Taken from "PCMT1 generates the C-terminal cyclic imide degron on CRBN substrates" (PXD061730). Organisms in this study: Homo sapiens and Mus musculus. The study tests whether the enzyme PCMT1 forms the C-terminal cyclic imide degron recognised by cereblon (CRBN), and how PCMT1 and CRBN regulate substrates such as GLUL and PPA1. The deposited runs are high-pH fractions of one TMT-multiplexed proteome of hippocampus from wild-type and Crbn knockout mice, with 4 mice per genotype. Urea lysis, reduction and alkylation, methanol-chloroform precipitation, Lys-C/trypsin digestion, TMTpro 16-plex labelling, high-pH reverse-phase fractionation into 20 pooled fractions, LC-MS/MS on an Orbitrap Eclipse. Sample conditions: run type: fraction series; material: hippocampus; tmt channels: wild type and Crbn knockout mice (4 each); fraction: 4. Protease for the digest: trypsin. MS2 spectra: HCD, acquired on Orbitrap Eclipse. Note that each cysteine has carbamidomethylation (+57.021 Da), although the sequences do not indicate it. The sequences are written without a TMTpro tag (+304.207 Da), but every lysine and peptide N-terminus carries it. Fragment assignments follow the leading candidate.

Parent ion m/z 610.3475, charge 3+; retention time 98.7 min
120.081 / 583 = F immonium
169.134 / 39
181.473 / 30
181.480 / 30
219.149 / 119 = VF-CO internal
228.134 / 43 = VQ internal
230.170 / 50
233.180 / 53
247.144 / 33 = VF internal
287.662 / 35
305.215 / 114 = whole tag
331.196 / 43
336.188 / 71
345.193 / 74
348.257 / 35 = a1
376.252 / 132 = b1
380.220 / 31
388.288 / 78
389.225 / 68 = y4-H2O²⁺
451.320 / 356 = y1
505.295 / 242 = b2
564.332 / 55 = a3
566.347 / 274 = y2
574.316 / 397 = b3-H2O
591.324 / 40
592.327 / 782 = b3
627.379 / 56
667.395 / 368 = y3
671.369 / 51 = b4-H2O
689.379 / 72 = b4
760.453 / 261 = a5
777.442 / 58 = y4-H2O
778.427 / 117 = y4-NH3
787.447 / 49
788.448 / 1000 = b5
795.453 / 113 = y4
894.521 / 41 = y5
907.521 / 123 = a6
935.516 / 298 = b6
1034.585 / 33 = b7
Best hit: AESPVFVQTDK - 99%
Molecular formula: C70[13C]14H135N15[15N]4O25
Intensity explained: 89%
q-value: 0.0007
Neutral mass: 1828.021 Da
Order taken from the database: none